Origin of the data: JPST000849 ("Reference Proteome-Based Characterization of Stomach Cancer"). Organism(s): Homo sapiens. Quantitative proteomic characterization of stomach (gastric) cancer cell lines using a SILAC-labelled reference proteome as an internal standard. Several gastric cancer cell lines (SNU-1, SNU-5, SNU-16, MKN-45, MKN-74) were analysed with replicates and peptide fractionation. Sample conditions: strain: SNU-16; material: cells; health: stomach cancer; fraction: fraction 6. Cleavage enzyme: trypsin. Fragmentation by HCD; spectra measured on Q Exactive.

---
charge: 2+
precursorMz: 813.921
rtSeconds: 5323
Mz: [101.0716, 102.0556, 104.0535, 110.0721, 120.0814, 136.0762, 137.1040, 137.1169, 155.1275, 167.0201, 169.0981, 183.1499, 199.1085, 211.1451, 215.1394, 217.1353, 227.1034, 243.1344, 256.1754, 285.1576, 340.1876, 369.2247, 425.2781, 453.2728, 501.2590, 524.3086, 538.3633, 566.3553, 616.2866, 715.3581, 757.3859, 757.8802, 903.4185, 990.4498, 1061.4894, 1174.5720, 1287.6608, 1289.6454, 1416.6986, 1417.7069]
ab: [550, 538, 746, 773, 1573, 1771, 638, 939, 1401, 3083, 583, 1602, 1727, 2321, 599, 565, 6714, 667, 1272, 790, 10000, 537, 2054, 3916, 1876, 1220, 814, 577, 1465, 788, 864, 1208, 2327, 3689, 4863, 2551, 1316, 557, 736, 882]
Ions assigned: 155.13 y1 +K(+8.01), 256.18 y2 +T, 501.26 y4 +NM, 616.29 y5 +D, 715.36 y6 +V, 903.42 y8 +GM, 990.45 y9 +S, 1061.49 y10 +A, 1174.57 y11 +L, 1287.66 y12 +L, 1416.70 y13 +E, 757.39 y14++ +P, 211.15 b2 +IP, 340.19 b3 +E, 453.27 b4 +L, 566.36 b5 +L, 137.12 y1-H2O, 183.15 a2, 425.28 a4, 538.36 a5, 199.11 int. PE-CO, 215.14 int. EL-CO, 227.10 int. PE, 243.13 int. EL, 524.31 int. PELLA, 102.06 immonium E, 104.05 immonium M, 1417.71 y13 13C
Top hit: IPELLASGMVDNMTK(+8.01) - almost certain, 99%
Share of listed intensity explained: 82%
From protein: Leukocyte elastase inhibitor (SERPINB1, P30740)
Species: Homo sapiens
Stretches of unproven order: G8-M9, N12-M13